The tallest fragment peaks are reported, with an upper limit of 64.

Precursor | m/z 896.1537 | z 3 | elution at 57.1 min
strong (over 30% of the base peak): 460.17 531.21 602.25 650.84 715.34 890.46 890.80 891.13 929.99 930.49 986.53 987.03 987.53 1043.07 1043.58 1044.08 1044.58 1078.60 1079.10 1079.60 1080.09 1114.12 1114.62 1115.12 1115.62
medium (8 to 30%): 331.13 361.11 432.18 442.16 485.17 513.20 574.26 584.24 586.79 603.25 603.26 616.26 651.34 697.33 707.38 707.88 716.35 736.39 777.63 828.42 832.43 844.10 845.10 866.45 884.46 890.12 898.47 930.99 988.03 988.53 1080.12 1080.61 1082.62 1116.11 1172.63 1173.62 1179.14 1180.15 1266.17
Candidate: VGSSEAALLQM(ox)LGIKPFFYGMAIVK 0.99
Modified residues: oxidation on M11; Elemental formula: C125H200N28O33S2; Calculated mass: 2685.4274 Da; Error: +4.4 ppm; Explained intensity: 48%; Bond coverage: 12 of 24; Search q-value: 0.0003; Residues the ladder does not order: V1-G2, M11-L12, P16-K25
Matched peaks: y10 (1172.63) | y10^2 (586.79) | y11^2 (650.84) | y12^2 (707.88) | y13^2 (736.39) | y15^2 (866.45) | y16^2 (930.49) | y17^2 (987.03) | y18^2 (1043.58) | y19^2 (1079.10) | y20^2 (1114.62) | y21^2 (1179.14) | y23^2 (1266.17) | b4 (331.13) | b5 (460.17) | b6 (531.21) | b7 (602.25) | b8 (715.34) | b9 (828.42) | b5-H2O (442.16) | b6-H2O (513.20) | b7-H2O (584.24) | b8-H2O (697.33) | a5 (432.18) | a7 (574.26) | precursor-H2O^3 (890.46) | b7 13C (603.25) | b8 13C (716.35) | y10 13C (1173.62)

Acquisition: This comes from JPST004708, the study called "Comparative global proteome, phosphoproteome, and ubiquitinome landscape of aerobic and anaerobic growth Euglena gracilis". Sample origin: Euglena gracilis. Conditions of this sample: strain: NIES-48; material: cells; treatment: aerobic; medium: nitrogen-free modified Cramer-Myers medium pH 3.5; extract: K-epsilon-GG ubiquitin remnant peptide enrichment; method: timsTOF HT, 60 min gradient, DDA. Proteins were subjected to digestion with trypsin. Fragment m/z values are accurate only to about 0.5.